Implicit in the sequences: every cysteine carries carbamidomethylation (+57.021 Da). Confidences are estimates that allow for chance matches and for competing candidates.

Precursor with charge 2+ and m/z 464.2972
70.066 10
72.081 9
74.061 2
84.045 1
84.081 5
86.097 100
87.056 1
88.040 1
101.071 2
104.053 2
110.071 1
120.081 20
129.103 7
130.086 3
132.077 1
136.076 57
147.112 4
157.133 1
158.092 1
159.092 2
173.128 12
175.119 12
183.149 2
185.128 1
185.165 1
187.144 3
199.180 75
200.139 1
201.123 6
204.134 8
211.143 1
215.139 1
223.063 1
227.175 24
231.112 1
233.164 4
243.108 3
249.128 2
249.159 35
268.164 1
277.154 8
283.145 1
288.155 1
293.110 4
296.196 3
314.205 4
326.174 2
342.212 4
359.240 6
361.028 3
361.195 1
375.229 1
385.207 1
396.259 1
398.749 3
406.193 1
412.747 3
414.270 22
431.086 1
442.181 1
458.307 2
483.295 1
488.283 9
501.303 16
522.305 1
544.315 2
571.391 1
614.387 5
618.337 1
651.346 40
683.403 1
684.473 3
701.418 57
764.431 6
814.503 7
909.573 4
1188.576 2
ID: LLSISPIGK, probability 0.99
Molecular formula: C43H78N10O12
Theoretical neutral mass: 926.5801 Da
Precursor error: -0.2 ppm
Cleavages seen: 7 of 8
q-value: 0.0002
Precursor neutral mass: 926.580 Da
Explained peaks:
70.066 immonium P
84.081 immonium K-NH3
86.097 immonium L/I
129.103 y1-H2O
130.086 y1-NH3
147.112 y1
173.128 int(LS-CO)
183.149 int(PI-CO)
199.180 a2
201.123 int(LS)
204.134 y2
211.143 int(PI)
227.175 b2
268.164 int(PIG)
288.155 int(SIS)
296.196 b3-H2O
314.205 b3
385.207 int(SISP)
396.259 y4-H2O
398.749 y8-H2O(2+)
414.270 y4
483.295 y5-H2O
501.303 y5
614.387 y6
683.403 y7-H2O
701.418 y7
814.503 y8

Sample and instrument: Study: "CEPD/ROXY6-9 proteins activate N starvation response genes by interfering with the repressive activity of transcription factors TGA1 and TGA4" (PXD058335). The material is from Arabidopsis thaliana. Sample conditions: strain: Col-0; material: root; treatment: biotin 150 µM, 1 h; extract: streptavidin pull-down of biotinylated proteins. The digest was prepared with trypsin. Acquisition was done on Q Exactive HF. Fragments with a clear isotope pattern were recalculated as singly charged ions.